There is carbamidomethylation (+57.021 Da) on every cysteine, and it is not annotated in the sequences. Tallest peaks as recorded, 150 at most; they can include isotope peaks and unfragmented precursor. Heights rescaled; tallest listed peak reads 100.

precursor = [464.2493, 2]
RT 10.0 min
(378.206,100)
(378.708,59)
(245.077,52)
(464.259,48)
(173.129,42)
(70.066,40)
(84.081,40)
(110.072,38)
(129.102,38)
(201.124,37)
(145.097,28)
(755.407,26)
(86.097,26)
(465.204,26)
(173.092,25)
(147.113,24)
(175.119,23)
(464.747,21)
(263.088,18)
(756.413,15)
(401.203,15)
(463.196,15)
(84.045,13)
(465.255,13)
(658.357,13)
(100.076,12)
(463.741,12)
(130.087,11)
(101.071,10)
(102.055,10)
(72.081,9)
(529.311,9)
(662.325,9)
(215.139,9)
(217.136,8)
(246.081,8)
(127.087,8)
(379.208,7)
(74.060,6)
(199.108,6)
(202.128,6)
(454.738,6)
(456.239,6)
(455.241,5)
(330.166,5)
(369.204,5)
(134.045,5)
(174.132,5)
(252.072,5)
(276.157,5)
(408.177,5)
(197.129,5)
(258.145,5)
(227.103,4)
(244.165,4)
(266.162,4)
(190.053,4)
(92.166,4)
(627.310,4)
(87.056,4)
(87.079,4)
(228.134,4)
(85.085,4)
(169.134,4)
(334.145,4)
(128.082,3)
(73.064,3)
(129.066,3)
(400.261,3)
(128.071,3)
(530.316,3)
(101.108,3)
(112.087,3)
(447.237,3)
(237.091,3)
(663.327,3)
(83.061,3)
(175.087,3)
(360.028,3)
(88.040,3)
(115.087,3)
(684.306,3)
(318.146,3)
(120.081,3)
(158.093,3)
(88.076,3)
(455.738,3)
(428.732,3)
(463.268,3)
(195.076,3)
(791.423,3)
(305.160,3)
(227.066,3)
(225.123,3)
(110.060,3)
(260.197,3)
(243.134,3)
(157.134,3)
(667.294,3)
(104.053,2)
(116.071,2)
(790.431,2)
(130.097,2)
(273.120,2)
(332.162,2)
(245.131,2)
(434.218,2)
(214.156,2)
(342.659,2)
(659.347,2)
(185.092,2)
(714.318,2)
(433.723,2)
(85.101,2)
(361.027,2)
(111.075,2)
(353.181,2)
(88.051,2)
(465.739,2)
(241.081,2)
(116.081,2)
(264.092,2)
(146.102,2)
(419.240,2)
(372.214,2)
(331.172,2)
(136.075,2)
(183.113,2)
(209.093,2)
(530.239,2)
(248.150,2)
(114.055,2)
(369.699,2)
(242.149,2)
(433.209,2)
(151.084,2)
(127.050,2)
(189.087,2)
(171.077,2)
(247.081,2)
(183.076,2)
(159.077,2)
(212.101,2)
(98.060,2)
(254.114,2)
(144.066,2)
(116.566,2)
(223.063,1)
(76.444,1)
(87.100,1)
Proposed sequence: ATPEERPK (0.99)
Formula: C39H66N12O14; Monoisotopic mass: 926.4821 Da; Precursor mass error: +2.0 ppm; Matched intensity: 40%; Bonds covered: 6 of 7; Measured neutral mass: 926.484 Da; Residues the ladder does not order: E5-R6
Fragment annotation:
mz,ion
147.113,y1
244.165,y2
529.311,y4
658.357,y5
755.407,y6
378.206,y6^2+
428.732,y7^2+
173.092,b2
129.102,y1-H2O
130.087,y1-NH3
369.204,y6-H2O^2+
145.097,a2
242.149,a3
70.066,imm P
74.060,imm T
84.045,imm E-H2O
84.081,imm K-NH3
101.108,imm K
102.055,imm E
112.087,imm R-NH3
85.085,imm K-NH3 iso1
146.102,a2 iso1
378.708,y6^2+ iso1
379.208,y6^2+ iso2
530.316,y4 iso1
756.413,y6 iso1

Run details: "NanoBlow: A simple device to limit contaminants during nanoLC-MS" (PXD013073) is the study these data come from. Derived from Mus musculus. Protein digestion was performed with trypsin. Setup: Q Exactive, HCD.